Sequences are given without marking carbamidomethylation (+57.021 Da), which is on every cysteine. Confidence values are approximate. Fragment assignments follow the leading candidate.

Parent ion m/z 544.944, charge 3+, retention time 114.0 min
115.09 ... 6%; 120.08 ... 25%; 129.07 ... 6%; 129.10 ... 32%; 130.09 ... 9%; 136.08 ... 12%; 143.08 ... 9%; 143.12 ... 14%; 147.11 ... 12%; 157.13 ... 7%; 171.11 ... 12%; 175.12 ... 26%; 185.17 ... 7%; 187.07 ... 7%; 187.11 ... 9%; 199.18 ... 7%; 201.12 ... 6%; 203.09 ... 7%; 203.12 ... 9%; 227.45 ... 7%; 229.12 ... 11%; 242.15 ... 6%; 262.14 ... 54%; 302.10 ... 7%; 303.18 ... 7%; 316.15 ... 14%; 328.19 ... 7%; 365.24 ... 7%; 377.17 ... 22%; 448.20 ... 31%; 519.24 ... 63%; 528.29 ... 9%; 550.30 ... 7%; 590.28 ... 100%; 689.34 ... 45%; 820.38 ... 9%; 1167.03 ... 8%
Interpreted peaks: y1+ (147.11), y2+ (262.14), y3+ (377.17), y4+ (448.20), y5+ (519.24), y6+ (590.28), y7+ (689.34), y8+ (820.38), b2+ (187.11), y1-H2O+ (129.10), y1-NH3+ (130.09), int(AA-CO) (115.09), int(AA) (143.08), int(VA-CO) (143.12), int(VA) (171.11), int(DA) (187.07), int(SL) (201.12), int(AM) (203.09), int(LD) (229.12), int(VAA) (242.15), int(ADD) (302.10), int(SLD) (316.15), int(DLV) (328.19)
Possible identities: {"VSLDLVDAMVAAADDK": "99%"}
PTMs: none
Elemental formula: C69H117N17O26S
Bond coverage: 9 of 15
Source protein: Dihydroxy-acid dehydratase (ilvD, A1B673)
Residues: 161-176
Protein's organism: Paracoccus denitrificans
Measured neutral mass: 1631.810 Da

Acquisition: This one is from Paracoccus denitrificans PD1222. The sample: strain: PD1222; material: cells; time: mid-exponential phase; extract: SDS lysate, tryptic peptides (SP3). The proteins had been digested by trypsin. The spectra were recorded on Q Exactive.